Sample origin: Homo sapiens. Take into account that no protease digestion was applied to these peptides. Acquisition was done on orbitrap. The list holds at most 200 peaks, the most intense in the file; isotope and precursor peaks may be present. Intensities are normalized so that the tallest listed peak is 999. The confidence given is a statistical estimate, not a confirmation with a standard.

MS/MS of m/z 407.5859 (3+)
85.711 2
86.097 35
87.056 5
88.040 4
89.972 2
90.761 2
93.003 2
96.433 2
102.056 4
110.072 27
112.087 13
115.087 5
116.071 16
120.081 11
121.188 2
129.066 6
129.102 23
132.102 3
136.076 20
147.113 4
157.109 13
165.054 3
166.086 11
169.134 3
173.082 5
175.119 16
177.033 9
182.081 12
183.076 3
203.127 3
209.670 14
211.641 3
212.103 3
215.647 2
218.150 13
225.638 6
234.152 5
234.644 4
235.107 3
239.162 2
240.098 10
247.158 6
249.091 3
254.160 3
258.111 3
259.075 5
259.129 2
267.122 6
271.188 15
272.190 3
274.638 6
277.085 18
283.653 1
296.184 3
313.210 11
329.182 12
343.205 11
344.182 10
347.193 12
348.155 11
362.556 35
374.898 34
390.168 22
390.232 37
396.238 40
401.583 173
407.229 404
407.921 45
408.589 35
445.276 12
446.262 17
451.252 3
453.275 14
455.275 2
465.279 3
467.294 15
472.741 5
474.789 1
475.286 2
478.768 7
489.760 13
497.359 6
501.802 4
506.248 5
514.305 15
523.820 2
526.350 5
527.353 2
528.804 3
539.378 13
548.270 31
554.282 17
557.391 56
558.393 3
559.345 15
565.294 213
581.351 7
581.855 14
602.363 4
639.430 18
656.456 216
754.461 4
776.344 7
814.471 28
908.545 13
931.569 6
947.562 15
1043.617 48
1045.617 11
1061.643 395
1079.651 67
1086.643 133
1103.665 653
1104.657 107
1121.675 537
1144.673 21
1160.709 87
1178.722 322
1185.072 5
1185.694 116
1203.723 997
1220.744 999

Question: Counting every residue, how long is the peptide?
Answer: 9 residues long.

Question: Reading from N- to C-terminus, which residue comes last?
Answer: V (valine).

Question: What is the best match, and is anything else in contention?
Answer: RRHDLLRRV
Probability correct: 0.99

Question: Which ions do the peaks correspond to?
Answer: {"1220.744": "precursor", "1103.665": "b8", "656.456": "y5", "565.294": "b4", "401.583": "precursor-H2O^3", "1086.643": "b8-NH3", "396.238": "b6^2", "86.097": "imm(L/I)", "548.270": "b4-NH3", "110.072": "imm(H)", "639.430": "y5-NH3", "446.262": "y7-NH3^2", "947.562": "b7", "112.087": "imm(R-NH3)", "908.545": "y7", "539.378": "int. LLRR", "157.109": "b2^2", "313.210": "b2", "274.638": "b4-NH3^2", "225.638": "b3^2", "526.350": "y4-NH3", "754.461": "y6-NH3", "88.040": "imm(D)", "465.279": "b7-H2O^2", "296.184": "b2-NH3", "527.353": "y4-NH3 isotope", "215.647": "y3^2", "523.820": "y8-H2O^2"}